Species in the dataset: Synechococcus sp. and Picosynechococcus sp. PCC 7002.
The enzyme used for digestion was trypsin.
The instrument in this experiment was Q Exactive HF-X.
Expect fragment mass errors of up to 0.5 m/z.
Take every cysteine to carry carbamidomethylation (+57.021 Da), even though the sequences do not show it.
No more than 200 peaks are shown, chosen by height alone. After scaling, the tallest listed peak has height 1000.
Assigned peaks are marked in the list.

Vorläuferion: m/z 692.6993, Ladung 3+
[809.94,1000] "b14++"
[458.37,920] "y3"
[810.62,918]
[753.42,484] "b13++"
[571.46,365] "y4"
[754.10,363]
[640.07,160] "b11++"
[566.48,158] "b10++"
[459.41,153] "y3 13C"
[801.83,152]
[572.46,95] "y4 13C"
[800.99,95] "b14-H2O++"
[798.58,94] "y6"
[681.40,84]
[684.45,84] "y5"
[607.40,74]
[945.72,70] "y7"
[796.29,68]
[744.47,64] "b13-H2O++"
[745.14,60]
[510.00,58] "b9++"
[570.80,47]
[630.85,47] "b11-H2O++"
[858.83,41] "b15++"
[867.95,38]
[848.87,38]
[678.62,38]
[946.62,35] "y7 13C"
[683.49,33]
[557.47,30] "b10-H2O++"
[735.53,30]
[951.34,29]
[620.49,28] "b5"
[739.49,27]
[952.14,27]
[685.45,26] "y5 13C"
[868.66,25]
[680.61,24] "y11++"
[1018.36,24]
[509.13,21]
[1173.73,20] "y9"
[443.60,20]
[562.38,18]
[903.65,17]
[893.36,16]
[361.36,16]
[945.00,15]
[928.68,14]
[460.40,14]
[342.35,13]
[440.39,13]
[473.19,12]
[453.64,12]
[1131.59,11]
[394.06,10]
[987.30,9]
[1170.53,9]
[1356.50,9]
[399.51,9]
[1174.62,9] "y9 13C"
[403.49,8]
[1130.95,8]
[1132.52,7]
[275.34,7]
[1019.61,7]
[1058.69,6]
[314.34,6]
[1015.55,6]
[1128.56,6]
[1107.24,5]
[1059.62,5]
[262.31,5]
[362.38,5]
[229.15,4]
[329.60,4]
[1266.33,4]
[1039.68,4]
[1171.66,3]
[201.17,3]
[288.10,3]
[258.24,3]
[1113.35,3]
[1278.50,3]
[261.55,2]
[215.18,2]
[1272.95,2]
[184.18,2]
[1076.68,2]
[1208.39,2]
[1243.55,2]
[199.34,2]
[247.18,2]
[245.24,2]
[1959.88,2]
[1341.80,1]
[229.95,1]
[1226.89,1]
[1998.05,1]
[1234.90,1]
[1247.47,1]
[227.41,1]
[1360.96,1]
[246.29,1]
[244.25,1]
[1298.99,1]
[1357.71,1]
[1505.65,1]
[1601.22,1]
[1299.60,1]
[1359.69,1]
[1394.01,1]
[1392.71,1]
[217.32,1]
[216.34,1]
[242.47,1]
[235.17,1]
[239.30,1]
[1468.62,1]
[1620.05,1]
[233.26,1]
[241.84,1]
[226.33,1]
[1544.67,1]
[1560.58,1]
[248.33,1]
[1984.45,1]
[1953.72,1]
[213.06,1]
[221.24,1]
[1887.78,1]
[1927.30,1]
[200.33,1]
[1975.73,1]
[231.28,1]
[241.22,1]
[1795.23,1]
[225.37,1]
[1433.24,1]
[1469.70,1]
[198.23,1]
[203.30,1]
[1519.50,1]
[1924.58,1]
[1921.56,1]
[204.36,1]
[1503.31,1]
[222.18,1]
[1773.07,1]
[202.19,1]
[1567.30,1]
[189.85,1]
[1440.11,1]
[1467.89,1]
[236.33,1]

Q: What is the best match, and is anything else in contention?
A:
1. HHTPFPSVDIFNILPWR (very strong, 99%)

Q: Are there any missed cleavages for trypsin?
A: Zero.

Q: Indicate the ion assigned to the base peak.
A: The signal at m/z 809.94 corresponds to b14++, namely the first 14 residues (HHTPFPSVDIFNIL), charge 2+.

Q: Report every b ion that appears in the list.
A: b5, b9, b10, b11, b13, b14 and b15.

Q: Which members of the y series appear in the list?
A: y3, y4, y5, y6, y7, y9 and y11.